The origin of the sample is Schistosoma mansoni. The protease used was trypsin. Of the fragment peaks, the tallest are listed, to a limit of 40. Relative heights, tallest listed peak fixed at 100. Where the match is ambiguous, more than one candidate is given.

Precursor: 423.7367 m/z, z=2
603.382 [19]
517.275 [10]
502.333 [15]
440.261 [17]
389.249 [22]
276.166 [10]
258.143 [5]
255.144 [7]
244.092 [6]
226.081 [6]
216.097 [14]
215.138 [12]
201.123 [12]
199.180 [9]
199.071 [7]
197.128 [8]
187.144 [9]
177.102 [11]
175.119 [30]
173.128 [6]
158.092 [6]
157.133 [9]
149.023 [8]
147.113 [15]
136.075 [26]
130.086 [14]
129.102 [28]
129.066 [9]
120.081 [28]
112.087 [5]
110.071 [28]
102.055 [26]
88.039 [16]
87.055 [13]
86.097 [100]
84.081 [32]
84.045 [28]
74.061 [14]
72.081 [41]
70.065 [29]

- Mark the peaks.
  175.119 y1, 276.166 y2, 389.249 y3, 502.333 y4, 603.382 y5, 244.092 b2, 158.092 y1-NH3, 226.081 b2-H2O, 87.055 a1, 216.097 a2, 74.061 imm(T), 84.045 imm(E-H2O), 86.097 imm(L/I), 102.055 imm(E), 112.087 imm(R-NH3)

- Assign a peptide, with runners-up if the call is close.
  1. NETILTR | confident

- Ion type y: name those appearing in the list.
  y1, y2, y3, y4 and y5.

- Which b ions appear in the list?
  b2.

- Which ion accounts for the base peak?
  The signal at m/z 86.097 corresponds to imm(L/I), namely the immonium ion of leucine or isoleucine.

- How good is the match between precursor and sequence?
  Referenced to the computed m/z of 423.7376, the error is -2.2 ppm.